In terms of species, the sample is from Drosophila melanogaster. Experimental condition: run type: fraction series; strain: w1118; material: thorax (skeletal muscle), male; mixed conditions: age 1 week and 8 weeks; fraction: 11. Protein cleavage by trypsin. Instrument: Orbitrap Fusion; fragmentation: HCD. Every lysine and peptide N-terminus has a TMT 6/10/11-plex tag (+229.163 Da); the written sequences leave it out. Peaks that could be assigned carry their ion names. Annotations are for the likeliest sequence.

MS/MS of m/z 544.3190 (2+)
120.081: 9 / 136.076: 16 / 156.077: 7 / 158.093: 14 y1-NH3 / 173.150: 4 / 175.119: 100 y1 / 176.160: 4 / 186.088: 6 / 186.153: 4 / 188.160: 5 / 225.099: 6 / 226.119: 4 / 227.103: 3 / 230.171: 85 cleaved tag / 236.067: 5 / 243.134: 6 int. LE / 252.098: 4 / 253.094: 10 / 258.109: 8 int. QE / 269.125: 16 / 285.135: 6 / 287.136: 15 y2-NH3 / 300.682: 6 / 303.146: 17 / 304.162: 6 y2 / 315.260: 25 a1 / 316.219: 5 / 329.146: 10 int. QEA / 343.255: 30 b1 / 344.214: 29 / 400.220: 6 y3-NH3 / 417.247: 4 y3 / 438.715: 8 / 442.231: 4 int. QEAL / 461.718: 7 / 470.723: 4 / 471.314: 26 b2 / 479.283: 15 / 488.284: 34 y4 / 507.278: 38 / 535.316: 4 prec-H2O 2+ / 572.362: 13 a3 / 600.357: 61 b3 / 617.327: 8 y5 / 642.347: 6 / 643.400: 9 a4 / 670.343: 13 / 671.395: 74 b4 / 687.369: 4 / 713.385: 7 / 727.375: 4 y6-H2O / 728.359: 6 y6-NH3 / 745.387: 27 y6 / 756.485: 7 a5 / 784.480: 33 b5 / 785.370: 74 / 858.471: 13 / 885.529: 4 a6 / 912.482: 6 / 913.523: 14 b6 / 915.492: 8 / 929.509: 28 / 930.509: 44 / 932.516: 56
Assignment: IQEALER
P(correct): 0.99
Mods: only the fixed ones | Molecular formula: C44[13C]4H83N12[15N]O15 | Cleavages seen: 6 of 6 | Protein: Stretchin-Mlck, isoform U (Strn-Mlck, A0A0B4KG35) | Position in protein: 1237-1243